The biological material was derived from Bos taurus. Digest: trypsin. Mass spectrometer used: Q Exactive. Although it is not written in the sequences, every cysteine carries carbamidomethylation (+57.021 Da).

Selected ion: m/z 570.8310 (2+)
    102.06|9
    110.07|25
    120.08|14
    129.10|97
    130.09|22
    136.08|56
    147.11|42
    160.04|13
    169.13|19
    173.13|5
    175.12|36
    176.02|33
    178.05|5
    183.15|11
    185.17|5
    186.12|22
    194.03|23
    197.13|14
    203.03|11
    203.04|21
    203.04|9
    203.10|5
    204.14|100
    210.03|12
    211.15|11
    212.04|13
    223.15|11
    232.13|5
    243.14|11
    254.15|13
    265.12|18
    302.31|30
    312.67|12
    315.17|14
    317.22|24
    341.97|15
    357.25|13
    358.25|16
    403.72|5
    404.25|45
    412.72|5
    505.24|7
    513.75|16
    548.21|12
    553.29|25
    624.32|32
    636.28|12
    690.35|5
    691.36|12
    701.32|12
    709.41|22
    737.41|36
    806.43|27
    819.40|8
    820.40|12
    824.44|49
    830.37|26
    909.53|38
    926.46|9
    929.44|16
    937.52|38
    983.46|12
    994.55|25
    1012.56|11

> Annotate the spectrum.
{"y1-H2O": 129.10, "y1-NH3": 130.09, "y1": 147.11, "y2-H2O": 186.12, "y2": 204.14, "b7++": 312.67, "y3": 317.22, "b9-H2O++": 403.72, "y4": 404.25, "b9++": 412.72, "b6": 553.29, "b7": 624.32, "a8": 709.41, "b8": 737.41, "b9-H2O": 806.43, "b9": 824.44, "a10": 909.53, "b10": 937.52, "b11": 994.55}

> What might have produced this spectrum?
RGGGPQAISIGK, 99%

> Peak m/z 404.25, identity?
Assignment for m/z 404.25: y4, i.e. the last 4 residues (SIGK), charge 1+.